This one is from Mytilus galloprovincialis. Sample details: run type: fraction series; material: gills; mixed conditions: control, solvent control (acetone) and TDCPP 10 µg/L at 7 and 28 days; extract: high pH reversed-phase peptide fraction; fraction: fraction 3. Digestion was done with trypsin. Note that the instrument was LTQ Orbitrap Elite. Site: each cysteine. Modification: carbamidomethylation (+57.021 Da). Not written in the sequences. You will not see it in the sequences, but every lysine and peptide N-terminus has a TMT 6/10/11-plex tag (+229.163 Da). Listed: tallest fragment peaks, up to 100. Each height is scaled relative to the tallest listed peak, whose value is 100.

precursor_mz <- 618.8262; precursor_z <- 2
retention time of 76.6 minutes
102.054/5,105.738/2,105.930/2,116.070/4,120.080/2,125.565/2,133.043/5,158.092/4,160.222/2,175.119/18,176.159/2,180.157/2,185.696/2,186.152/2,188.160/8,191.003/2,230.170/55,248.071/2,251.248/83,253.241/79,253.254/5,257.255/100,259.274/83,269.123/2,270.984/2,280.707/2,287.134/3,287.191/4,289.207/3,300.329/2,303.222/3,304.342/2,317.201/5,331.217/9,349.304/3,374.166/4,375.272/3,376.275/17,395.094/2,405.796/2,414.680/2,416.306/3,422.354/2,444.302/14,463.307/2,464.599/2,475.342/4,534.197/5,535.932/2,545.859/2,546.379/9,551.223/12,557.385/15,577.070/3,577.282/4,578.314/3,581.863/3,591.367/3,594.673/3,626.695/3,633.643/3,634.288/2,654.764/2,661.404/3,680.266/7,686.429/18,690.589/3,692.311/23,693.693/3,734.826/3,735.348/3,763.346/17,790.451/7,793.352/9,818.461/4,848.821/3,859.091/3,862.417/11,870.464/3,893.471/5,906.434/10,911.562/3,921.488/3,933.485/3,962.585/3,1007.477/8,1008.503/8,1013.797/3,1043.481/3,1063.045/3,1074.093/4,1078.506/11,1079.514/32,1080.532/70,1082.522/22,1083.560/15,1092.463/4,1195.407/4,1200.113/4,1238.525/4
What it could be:
- TLLECSER (0.90)
Modified residues: only the fixed ones | Elemental formula: C48[13C]4H90N13[15N]O18S | Precursor error: -0.3 ppm | Share of listed intensity explained: 20% | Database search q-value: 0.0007 | Protein's organism: Mytilus galloprovincialis
Identified fragments: 175.12 is y1, 551.22 is y4, 680.27 is y5, 793.35 is y6, 906.43 is y7, 331.22 is b1, 444.30 is b2, 557.39 is b3, 686.43 is b4, 933.49 is b6, 158.09 is y1-NH3, 287.13 is y2-NH3, 374.17 is y3-NH3, 534.20 is y4-NH3, 303.22 is a1, 416.31 is a2, 102.05 is immonium E, 133.04 is immonium C(cam), 230.17 is intact tag